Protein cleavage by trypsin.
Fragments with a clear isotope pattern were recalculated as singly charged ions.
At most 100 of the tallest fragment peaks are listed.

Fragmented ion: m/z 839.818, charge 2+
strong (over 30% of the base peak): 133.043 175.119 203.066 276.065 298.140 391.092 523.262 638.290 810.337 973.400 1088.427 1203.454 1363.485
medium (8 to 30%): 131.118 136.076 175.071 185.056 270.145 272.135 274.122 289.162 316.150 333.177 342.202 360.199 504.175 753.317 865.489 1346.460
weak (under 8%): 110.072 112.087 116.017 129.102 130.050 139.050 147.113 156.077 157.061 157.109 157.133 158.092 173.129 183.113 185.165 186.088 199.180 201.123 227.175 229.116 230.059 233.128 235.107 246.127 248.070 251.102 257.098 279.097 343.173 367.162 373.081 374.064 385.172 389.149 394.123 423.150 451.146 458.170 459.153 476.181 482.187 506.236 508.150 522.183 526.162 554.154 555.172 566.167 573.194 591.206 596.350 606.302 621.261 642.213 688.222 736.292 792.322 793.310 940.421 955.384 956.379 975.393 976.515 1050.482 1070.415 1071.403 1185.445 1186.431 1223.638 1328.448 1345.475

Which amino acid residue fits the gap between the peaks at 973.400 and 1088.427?
Observed difference: 115.027. Matching residue: aspartate (D). Residue mass: 115.027.

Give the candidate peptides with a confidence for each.
DSLC(+57.02)DDYGDDYANR
Reliability: 99%

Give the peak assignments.
mz,ion
175.119,y1 +R
289.162,y2 +N
360.199,y3 +A
523.262,y4 +Y
638.290,y5 +D
753.317,y6 +D
810.337,y7 +G
973.400,y8 +Y
1088.427,y9 +D
1203.454,y10 +D
1363.485,y11 +C(+57.02)
203.066,b2 +DS
316.150,b3 +L
476.181,b4 +C(+57.02)
591.206,b5 +D
157.109,y1-H2O
158.092,y1-NH3
272.135,y2-NH3
343.173,y3-NH3
506.236,y4-NH3
621.261,y5-NH3
736.292,y6-NH3
792.322,y7-H2O
793.310,y7-NH3
955.384,y8-H2O
956.379,y8-NH3
1070.415,y9-H2O
1071.403,y9-NH3
1185.445,y10-H2O
1186.431,y10-NH3
1345.475,y11-H2O
1346.460,y11-NH3
185.056,b2-H2O
298.140,b3-H2O
458.170,b4-H2O
573.194,b5-H2O
688.222,b6-H2O
175.071,a2
173.129,internal-SL-CO
183.113,internal-SL-H2O
186.088,internal-AN
201.123,internal-SL
235.107,internal-YA
246.127,internal-LC(+57.02)-CO
248.070,internal-C(+57.02)D-CO
251.102,internal-DY-CO
274.122,internal-LC(+57.02)
276.065,internal-C(+57.02)D
279.097,internal-DY
389.149,internal-LC(+57.02)D
391.092,internal-C(+57.02)DD
394.123,internal-DDY
451.146,internal-DDYG
504.175,internal-LC(+57.02)DD
554.154,internal-C(+57.02)DDY
112.087,imm(R-NH3)
133.043,imm(C(cam))
136.076,imm(Y)

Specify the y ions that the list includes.
y1, y2, y3, y4, y5, y6, y7, y8, y9, y10 and y11.

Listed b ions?
b2, b3, b4 and b5.